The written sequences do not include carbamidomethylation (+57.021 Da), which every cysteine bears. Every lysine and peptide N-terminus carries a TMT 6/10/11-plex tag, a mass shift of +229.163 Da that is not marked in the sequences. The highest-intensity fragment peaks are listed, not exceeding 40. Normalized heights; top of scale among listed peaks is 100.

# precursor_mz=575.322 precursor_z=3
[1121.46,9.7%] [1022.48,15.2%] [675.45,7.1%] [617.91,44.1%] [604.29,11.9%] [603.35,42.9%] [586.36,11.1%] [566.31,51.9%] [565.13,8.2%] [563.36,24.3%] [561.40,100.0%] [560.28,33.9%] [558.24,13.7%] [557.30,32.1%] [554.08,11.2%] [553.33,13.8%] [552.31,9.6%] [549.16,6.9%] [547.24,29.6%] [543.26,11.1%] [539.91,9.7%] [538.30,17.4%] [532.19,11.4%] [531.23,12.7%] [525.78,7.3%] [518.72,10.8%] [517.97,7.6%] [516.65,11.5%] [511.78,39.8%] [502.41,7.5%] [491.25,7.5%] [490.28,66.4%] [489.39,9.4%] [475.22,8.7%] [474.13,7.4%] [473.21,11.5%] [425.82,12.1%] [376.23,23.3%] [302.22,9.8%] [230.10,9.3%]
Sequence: VCM[Oxidation]TLDGVLNK (confident, 98%)
Mods: oxidation on M3
Molecular formula: C68[13C]8H132N16[15N]2O22S2
Calculated mass: 1722.9414 Da
Protein's organism: Mus musculus
Precursor neutral mass: 1722.944 Da
Order taken from the database: V1-C2, M3-L5, D6-G7
Peaks accounted for: y3^2 (302.22), y1 (376.23), b5^2 (425.82), y2-17 (473.21), b2 (489.39), y2 (490.28), y2+i (491.25), b7^2 (511.78), b8-18^2 (552.31), b8^2 (561.40), y3-17 (586.36), y3 (603.35), y3+i (604.29), b9^2 (617.91), b7 (1022.48), b8 (1121.46)

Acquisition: Material from Mus musculus was analysed. For digestion, trypsin was used. Acquisition: CID on Orbitrap Fusion Lumos. MS2 resolution: low (0.5 m/z tolerance).